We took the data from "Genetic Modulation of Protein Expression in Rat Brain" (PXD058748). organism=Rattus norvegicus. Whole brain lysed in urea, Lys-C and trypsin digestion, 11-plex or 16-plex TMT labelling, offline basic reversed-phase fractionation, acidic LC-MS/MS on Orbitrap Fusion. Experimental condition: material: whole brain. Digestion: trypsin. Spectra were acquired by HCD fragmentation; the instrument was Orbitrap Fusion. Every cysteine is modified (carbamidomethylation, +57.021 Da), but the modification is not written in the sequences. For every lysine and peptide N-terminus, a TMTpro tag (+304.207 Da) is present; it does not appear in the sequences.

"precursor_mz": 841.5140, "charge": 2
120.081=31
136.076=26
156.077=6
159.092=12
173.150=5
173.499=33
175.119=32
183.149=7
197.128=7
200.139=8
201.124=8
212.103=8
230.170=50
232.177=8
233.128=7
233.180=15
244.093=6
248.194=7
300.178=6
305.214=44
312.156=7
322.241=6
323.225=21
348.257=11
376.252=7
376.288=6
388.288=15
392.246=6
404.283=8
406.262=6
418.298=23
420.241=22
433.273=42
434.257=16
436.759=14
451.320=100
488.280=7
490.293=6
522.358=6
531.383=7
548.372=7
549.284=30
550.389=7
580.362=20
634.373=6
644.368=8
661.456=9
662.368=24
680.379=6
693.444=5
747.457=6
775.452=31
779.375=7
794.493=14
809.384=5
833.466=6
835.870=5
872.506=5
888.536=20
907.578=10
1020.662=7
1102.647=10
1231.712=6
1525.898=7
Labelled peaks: 305.214 cleaved tag | 392.246 a1 | 420.241 b1 | 451.320 y1 | 549.284 b2 | 580.362 y2 | 634.373 a3 | 662.368 b3 | 693.444 y3 | 747.457 a4 | 775.452 b4 | 794.493 y4 | 888.536 b5 | 907.578 y5 | 1020.662 y6 | 1231.712 b8
Candidate sequences: {"DEILLTLEK": "confident"}
Modifications: only the fixed ones
Elemental formula: C64[13C]14H134N12[15N]4O23
Monoisotopic mass: 1681.0159 Da
Backbone bonds with an ion: 8 of 8
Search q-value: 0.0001
Source protein: Mitochondrial-processing peptidase subunit alpha (Pmpca, P20069)
Protein's organism: Rattus norvegicus
Order not fixed by the main ion series: none